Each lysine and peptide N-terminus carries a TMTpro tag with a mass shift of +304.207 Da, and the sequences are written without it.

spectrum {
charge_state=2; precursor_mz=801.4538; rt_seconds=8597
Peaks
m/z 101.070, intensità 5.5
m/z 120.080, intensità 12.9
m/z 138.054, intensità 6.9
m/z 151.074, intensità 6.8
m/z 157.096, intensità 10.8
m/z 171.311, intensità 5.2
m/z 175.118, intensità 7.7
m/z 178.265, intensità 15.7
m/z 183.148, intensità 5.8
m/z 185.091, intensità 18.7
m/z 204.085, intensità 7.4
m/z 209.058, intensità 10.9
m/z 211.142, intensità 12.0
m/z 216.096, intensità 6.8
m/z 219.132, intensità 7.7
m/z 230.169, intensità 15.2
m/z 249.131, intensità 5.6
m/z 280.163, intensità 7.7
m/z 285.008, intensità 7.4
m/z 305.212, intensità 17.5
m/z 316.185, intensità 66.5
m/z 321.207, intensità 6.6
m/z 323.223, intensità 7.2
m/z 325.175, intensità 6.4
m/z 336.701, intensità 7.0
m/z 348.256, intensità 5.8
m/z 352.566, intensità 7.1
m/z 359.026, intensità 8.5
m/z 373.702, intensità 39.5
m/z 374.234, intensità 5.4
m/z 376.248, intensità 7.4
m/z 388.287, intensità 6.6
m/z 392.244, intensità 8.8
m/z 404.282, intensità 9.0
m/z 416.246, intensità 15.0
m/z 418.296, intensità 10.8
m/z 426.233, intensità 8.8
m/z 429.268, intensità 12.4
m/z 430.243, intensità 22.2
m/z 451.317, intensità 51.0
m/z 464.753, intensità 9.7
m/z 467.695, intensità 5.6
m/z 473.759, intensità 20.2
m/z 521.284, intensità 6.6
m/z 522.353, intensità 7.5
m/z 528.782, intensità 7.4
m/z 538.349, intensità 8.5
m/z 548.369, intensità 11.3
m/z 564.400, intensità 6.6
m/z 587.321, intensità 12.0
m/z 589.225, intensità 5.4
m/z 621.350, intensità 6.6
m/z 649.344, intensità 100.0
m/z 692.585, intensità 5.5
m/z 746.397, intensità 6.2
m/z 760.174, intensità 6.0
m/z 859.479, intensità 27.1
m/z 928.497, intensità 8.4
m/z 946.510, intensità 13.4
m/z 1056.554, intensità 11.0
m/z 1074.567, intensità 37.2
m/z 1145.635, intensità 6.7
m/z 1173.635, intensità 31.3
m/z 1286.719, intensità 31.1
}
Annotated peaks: [(219.132, "y2 +SL"), (316.185, "y3 +P"), (429.268, "y4 +L"), (392.244, "b1 +S"), (521.284, "b2 +E"), (649.344, "b3 +Q"), (746.397, "b4 +P"), (859.479, "b5 +L"), (946.510, "b6 +S"), (1074.567, "b7 +Q"), (1173.635, "b8 +V"), (1286.719, "b9 +L"), (928.497, "b6-H2O"), (1056.554, "b7-H2O"), (621.350, "a3"), (1145.635, "a8"), (157.096, "PS-CO internal"), (183.148, "PL-CO internal"), (185.091, "PS internal"), (211.142, "PL internal"), (216.096, "SQ internal"), (426.233, "QPLS internal"), (101.070, "immonium Q"), (305.212, "intact tag")]
Best match: SEQPLSQVLPSL (99%)
Modified residues: only the fixed ones
Elemental formula: C65[13C]7H121N15[15N]2O23
Calculated monoisotopic mass: 1600.8997 Da
Precursor error: -4.1 ppm
Intensity explained: 52%
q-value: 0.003
Peptide ends: one end was not made by the enzyme

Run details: Conditions of this sample: fraction: 7. Proteins were cut into peptides with trypsin. Fragmentation type: HCD.